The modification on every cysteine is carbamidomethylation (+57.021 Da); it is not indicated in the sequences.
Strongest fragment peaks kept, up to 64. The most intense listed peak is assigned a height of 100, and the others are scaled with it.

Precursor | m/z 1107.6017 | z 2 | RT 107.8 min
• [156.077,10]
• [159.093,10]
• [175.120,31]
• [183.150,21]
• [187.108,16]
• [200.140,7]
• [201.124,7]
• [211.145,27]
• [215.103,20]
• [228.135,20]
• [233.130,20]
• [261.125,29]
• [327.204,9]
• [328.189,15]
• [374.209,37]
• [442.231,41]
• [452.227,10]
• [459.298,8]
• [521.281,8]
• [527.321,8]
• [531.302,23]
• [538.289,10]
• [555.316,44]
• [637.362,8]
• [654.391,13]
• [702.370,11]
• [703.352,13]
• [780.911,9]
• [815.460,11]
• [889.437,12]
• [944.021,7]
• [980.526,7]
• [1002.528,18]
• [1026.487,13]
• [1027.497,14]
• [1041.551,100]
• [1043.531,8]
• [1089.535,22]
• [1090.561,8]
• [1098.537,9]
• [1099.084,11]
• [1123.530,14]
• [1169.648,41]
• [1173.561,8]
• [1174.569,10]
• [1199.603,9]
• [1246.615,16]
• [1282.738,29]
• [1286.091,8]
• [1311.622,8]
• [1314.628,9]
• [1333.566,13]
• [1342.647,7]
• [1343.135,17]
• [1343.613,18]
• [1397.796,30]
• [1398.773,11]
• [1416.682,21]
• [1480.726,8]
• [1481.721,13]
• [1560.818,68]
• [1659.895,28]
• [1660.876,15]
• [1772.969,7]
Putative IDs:
1. DVLNLVYDIKPELHINYR, 0.99
PTMs: none | Elemental formula: C102H160N26O29 | Share of listed intensity explained: 51% | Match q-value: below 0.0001 | Protein: V-type proton ATPase subunit G (692985, Q2F5J4) | Residues: 98-115 | Organism: Bombyx mori | Neutral mass: 2213.189 Da
Peak identities: y1 = 175.120 | a2 = 187.108 | int(LN-28) = 200.140 | b2 = 215.103 | int(LN) = 228.135 | int(VLN) = 327.204 | b3 = 328.189 | b4 = 442.231 | y3 = 452.227 | a5 = 527.321 | b5-17 = 538.289 | b5 = 555.316 | b6-17 = 637.362 | b6 = 654.391 | y5 = 702.370 | y12^2+ = 780.911 | y6 = 815.460 | y15^2+ = 944.021 | y8 = 1041.551 | precursor-17^2+ = 1099.084 | y9 = 1169.648 | y10 = 1282.738 | y12 = 1560.818 | y13 = 1659.895 | y14 = 1772.969

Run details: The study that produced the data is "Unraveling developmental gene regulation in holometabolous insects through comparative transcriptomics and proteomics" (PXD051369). Derived from Bombyx mori. The protease used was trypsin. Recorded with HCD fragmentation (instrument: Orbitrap Exploris 480).